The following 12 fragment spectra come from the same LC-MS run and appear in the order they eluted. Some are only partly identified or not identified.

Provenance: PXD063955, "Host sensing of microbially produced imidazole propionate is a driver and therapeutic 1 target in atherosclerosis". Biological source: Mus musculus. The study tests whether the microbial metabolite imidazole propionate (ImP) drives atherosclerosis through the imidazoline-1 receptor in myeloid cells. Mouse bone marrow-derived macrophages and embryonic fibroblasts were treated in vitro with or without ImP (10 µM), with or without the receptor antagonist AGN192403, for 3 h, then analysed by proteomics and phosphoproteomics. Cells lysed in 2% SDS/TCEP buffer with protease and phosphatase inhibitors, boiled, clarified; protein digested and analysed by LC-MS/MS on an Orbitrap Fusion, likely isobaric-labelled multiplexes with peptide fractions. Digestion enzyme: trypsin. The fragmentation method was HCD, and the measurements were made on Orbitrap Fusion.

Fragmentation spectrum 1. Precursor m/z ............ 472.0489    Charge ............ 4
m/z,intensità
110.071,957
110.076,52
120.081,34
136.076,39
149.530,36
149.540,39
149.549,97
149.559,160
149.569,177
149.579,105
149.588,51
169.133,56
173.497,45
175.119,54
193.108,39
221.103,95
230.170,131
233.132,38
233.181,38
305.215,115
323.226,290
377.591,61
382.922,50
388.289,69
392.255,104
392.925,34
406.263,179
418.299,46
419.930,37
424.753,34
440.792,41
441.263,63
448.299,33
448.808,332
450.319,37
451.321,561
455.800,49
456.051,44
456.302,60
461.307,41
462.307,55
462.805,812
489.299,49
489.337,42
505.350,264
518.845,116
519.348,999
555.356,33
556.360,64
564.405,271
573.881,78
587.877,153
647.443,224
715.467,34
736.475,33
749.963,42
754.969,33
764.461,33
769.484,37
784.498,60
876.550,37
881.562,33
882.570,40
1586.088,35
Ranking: unidentified

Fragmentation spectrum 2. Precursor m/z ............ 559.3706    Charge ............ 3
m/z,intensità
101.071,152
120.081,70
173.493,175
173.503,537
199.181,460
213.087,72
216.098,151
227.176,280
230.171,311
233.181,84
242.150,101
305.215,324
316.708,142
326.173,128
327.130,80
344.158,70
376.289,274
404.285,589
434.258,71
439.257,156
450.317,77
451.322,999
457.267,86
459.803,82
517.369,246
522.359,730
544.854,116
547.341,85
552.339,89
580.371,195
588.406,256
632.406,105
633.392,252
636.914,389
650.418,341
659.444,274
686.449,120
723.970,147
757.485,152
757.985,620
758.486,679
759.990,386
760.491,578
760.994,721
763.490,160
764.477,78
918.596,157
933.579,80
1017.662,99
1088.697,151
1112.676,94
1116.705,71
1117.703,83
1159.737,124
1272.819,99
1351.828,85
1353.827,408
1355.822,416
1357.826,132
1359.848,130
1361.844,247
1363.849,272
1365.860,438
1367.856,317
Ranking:
- [+304.2071]-VLPRRLWK[+304.2071] [25%]
What each peak is: y1 (451.322); y6 (1159.737); y6^2 (580.371); y7 (1272.819); y7^2 (636.914); b1 (404.285); b2 (517.369); a1 (376.289); intact tag (305.215)

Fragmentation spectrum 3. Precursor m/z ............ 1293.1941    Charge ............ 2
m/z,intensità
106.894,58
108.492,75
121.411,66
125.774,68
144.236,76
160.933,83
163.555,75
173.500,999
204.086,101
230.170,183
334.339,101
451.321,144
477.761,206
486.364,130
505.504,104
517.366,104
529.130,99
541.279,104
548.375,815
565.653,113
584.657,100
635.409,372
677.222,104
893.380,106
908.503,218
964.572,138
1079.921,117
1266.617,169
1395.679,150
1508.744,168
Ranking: unidentified

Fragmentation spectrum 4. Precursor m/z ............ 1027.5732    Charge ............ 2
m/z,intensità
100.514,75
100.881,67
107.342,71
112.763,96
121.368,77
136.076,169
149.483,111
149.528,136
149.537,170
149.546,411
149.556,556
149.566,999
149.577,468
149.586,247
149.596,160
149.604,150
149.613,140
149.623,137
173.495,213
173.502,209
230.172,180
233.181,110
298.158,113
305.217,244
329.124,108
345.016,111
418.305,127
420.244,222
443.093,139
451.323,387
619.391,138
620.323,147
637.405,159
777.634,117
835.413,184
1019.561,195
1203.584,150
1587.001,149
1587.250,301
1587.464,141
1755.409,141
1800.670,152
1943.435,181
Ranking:
- [+304.2071]-DAESQLVLQEWK[+304.2071] [70%]
What each peak is: y1 (451.323); y2 (637.405); b1 (420.244); b3 (620.323); b5 (835.413); y2-H2O (619.391); intact tag (305.217)

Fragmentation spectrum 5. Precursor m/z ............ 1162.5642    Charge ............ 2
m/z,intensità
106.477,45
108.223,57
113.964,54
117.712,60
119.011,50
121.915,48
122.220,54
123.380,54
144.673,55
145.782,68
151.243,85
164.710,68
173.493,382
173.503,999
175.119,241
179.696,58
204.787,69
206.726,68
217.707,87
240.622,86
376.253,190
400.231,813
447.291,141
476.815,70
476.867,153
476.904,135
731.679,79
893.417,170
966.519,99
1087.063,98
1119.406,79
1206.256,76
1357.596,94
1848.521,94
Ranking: unknown

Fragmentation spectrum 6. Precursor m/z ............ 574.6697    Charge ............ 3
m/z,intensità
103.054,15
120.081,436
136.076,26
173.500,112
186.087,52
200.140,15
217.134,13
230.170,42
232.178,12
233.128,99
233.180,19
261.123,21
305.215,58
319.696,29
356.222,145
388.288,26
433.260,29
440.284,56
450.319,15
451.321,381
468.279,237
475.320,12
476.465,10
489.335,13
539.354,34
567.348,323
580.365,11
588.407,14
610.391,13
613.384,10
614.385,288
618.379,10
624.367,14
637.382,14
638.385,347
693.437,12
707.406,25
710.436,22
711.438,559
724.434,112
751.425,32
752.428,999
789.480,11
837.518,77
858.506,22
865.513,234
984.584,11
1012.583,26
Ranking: unidentified
Some peaks fit a peptide that may have been co-isolated: [+304.2071]-YVANLFPYK[+304.2071], charge 3, m/z 575.01; its peaks: y1 (451.321); b2 (567.348); y2 (614.385); b3 (638.385); y3 (711.438); b4 (752.428); y4 (858.506); b5 (865.513); b6 (1012.583)

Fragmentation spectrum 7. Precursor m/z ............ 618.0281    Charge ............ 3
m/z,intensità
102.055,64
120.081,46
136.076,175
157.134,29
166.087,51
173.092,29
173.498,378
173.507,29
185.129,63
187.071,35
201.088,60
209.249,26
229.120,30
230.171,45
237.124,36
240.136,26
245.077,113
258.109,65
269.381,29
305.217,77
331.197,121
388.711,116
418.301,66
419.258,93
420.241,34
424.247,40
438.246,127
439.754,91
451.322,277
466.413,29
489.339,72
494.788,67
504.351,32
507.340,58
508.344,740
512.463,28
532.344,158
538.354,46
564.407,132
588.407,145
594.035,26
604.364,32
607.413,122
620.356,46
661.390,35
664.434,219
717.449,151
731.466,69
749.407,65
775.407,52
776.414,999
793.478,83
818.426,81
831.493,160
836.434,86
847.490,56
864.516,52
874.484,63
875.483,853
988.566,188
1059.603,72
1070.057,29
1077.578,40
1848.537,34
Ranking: none found

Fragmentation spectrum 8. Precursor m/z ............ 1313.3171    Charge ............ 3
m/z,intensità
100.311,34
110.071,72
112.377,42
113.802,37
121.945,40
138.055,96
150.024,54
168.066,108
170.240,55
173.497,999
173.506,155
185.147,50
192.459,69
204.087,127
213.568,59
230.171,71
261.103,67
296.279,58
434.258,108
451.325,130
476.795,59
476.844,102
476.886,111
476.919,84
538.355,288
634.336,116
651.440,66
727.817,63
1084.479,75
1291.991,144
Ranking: not identified

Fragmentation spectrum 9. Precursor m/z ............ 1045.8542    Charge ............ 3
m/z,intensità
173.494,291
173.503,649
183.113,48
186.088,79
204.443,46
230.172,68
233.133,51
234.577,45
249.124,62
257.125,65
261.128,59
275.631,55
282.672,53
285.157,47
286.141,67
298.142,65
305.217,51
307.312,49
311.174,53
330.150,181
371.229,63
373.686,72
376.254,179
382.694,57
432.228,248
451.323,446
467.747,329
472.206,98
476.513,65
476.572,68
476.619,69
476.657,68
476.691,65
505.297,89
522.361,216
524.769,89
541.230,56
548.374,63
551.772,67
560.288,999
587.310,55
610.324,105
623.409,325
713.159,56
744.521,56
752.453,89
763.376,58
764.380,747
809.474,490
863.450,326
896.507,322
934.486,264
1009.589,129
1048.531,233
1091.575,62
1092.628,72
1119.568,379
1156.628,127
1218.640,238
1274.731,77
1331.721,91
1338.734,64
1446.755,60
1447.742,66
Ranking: not identified

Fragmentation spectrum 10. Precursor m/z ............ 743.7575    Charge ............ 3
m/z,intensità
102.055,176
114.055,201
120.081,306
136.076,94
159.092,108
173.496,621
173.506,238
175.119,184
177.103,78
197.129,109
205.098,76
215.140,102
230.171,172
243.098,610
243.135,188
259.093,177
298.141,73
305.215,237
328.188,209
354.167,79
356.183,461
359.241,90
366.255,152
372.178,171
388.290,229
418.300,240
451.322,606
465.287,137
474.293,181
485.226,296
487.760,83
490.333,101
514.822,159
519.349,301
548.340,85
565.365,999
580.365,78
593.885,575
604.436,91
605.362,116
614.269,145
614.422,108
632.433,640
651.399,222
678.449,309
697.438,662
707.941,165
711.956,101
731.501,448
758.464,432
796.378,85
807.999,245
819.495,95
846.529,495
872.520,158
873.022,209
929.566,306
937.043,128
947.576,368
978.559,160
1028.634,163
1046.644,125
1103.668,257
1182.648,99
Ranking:
- [+304.2071]-VLSLETRLRDC[+57.0215]MK[+304.2071] [30%]
- [+304.2071]-ELLPDTSRRYENK[+304.2071] [5%]
What each peak is for the leading candidate: y1 (451.322); b5 (846.529); b6 (947.576); b7 (1103.668); b6-H2O (929.566); immonium E (102.055); intact tag (305.215)
Probably co-isolated: [+304.2071]-LTIVDTVGFGDQINK[+304.2071], charge 3, m/z 743.43; its peaks: b2 (519.349); y2 (565.365); b3 (632.433); y3 (678.449); b4 (731.501); y6 (978.559); b7 (1046.644); y8 (1182.648)

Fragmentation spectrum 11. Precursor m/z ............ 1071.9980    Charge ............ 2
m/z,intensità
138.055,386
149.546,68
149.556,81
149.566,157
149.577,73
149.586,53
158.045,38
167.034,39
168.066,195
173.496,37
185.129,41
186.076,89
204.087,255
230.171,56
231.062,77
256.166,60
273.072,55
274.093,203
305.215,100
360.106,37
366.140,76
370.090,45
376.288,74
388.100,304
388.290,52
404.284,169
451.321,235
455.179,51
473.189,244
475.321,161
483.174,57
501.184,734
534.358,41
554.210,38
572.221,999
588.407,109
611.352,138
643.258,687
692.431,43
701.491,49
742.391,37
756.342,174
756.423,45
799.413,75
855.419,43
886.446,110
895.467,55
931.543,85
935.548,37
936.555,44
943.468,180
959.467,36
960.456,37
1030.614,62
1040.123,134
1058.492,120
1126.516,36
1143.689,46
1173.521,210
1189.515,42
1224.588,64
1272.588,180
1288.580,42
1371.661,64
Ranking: unidentified

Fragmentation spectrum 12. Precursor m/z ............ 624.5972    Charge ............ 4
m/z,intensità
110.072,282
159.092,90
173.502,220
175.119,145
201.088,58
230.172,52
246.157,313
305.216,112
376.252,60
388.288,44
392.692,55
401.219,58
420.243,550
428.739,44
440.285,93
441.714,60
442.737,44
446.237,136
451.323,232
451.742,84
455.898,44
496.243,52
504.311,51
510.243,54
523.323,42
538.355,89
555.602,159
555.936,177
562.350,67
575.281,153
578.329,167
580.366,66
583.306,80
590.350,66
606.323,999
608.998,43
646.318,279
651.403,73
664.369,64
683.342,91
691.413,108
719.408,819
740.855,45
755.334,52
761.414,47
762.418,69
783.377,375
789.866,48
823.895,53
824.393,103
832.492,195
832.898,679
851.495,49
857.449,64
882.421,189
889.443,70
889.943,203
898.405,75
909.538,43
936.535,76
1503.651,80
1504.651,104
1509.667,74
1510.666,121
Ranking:
- [+304.2071]-ADGGRVAQARALLQQC[+57.0215]LHAR [75%]
- [+304.2071]-AQEQLATALQNLEEAEK[+304.2071] as its M+1 isotope [15%]
What each peak is for the leading candidate: y1 (175.119); y2 (246.157); b1 (376.252); immonium H (110.072); intact tag (305.216)